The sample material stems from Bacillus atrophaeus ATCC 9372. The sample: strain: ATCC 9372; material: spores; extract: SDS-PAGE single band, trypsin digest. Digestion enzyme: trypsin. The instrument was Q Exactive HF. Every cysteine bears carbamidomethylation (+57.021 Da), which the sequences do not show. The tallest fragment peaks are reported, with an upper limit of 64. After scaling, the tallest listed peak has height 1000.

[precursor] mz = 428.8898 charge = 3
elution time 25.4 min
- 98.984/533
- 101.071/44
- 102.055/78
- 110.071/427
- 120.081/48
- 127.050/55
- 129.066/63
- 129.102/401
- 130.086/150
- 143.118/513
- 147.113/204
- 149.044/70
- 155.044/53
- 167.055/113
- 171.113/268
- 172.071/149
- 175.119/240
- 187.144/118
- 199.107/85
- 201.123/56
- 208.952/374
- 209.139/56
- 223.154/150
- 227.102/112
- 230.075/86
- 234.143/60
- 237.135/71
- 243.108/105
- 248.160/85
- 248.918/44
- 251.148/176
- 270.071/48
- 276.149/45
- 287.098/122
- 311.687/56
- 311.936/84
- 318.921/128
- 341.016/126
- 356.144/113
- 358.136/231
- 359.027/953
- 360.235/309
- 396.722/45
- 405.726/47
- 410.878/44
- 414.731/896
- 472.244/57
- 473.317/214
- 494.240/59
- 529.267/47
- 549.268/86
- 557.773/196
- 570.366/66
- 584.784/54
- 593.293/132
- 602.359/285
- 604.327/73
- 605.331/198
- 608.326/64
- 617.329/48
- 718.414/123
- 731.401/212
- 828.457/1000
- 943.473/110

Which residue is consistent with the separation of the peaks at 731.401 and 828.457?
The gap comes to 97.056. The residue that fits is proline (P), residue mass 97.053.

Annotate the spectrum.
175.119 y1 +R
360.235 y3 +GK
473.317 y4 +I
602.359 y5 +E
731.401 y6 +E
828.457 y7 +P
414.731 y7++
943.473 y8 +D
472.244 y8++
529.267 y9++ +N
557.773 y10++ +G
593.293 y11++ +A
171.113 b2 +VA
405.726 y7-H2O++
549.268 y10-NH3++
584.784 y11-NH3++
143.118 a2
101.071 AG-CO internal
129.066 AG internal
172.071 GN internal
199.107 PE-CO internal
227.102 PE internal
230.075 ND internal
243.108 AGN internal
287.098 GND internal
356.144 PEE internal
358.136 AGND internal
102.055 imm. E

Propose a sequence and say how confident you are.
VAGNDPEEIGKR 99%